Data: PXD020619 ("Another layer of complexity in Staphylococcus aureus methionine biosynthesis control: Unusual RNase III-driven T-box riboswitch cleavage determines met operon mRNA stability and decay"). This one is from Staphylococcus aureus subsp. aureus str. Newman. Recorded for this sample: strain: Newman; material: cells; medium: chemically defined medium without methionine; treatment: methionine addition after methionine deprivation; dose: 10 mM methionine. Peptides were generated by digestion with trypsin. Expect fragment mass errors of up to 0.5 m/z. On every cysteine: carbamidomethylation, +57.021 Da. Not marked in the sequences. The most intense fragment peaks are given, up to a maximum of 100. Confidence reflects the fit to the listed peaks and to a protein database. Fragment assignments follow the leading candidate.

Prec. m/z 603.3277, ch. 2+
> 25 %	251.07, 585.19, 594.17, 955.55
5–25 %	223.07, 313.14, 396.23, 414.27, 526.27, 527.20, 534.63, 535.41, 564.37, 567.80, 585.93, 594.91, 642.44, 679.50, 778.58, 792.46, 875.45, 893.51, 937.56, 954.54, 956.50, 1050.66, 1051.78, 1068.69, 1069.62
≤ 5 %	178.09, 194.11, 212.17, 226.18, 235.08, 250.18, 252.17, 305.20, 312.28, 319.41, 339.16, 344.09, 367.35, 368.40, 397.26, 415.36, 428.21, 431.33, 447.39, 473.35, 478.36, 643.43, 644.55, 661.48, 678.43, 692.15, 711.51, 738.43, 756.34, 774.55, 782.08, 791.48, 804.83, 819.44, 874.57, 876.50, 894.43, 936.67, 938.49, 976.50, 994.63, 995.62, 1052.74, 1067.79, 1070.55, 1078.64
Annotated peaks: y2 (212.17), a2 (223.07), b2 (251.07), y3 (313.14), b3-H2O (396.23), b3-H2O M+1 (397.26), b3 (414.27), b3 M+1 (415.36), y4 (428.21), y8^2 (478.36), b4 (527.20), y5 (564.37), precursor-H2O^2 (594.17), b5 (642.44), b5 M+1 (643.43), y6-H2O (661.48), y6 (679.50), y7-H2O (774.55), b6 (778.58), y7 (792.46), b7-H2O (875.45), b7 (893.51), b7 M+1 (894.43), y8-H2O (937.56), y8 (955.55), y8 M+1 (956.50), b8 (994.63), b8 M+1 (995.62), y9-H2O (1050.66), y9 (1068.69), y9 M+1 (1069.62)
Rank 1: HLYLDK(+8.01)DTGK(+8.01)
Posterior probability: 99%
Molecular formula: C41[13C]12H84N10[15N]4O17
Calculated mass: 1204.6423 Da
Precursor mass error: -1.2 ppm
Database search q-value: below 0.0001
Protein: Beta-ketoacyl-[acyl-carrier-protein] synthase III (fabH, A6QFJ3)
Location: 189-198
Residues the ladder does not order: G9-K10